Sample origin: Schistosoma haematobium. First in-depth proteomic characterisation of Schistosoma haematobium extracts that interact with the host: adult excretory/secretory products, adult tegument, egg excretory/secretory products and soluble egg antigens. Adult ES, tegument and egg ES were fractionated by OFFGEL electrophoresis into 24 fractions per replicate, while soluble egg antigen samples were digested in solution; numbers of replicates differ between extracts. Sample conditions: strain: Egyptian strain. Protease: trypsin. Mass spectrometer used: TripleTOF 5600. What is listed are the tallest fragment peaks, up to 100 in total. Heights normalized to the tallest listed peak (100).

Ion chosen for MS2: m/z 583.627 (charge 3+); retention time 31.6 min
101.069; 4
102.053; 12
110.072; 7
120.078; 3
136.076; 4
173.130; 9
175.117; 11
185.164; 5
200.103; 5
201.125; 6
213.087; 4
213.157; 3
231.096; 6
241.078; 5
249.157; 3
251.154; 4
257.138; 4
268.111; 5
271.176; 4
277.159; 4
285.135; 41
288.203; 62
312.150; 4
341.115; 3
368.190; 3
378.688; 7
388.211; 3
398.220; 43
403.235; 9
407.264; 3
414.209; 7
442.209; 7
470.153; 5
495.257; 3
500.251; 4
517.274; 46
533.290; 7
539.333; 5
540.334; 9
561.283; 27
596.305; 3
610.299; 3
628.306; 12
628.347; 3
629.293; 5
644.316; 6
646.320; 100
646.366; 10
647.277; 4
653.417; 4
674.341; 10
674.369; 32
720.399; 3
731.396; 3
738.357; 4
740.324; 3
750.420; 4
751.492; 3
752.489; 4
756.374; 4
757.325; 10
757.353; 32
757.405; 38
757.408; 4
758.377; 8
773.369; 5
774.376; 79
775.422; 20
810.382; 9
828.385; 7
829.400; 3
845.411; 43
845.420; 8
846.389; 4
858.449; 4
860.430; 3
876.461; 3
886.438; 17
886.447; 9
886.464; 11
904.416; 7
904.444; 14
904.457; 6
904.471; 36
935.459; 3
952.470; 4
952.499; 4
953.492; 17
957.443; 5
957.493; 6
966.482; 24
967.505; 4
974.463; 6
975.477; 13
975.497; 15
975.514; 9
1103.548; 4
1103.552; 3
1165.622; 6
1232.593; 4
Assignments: {"y(1) +R": 175.117, "y(2) +L": 288.203, "y(3) +D": 403.235, "y(4) +N": 517.274, "y(5) +E": 646.320, "y(6) +Q": 774.376, "y(7) +A": 845.411, "y(8) +E": 974.463, "b(2) +FH": 285.135, "b(3) +L": 398.220, "b(4) +Y": 561.283, "b(5) +L": 674.369, "b(6) +T": 775.422, "b(6)++": 388.211, "b(7) +E": 904.457, "b(8) +A": 975.497, "b(9) +Q": 1103.552, "b(10) +E": 1232.593, "y(2)-NH3": 271.176, "y(4)-NH3": 500.251, "y(5)-H2O": 628.306, "y(5)-NH3": 629.293, "y(6)-H2O": 756.374, "y(6)-NH3": 757.353, "y(6)-H2O++": 378.688, "y(7)-NH3": 828.385, "y(7)-H2O++": 414.209, "b(6)-H2O": 757.405, "b(7)-H2O": 886.447, "b(8)-H2O": 957.493, "a(2)": 257.138, "a(4)": 533.290, "a(7)": 876.461, "internal-AQ": 200.103, "internal-TE-H2O": 213.087, "internal-TE": 231.096, "Imm-H": 110.072, "Imm-Y": 136.076}
Rank 1: FHLYLTEAQENDLR (99%)
PTMs: none; Formula: C78H117N21O25; Share of listed intensity explained: 64%; Bond coverage: 12 of 13; Protein: Fructose-bisphosphate aldolase (MS3_00007394, A0A095AKM1); Location: 4-17; Organism: Schistosoma haematobium; Observed mass: 1747.859 Da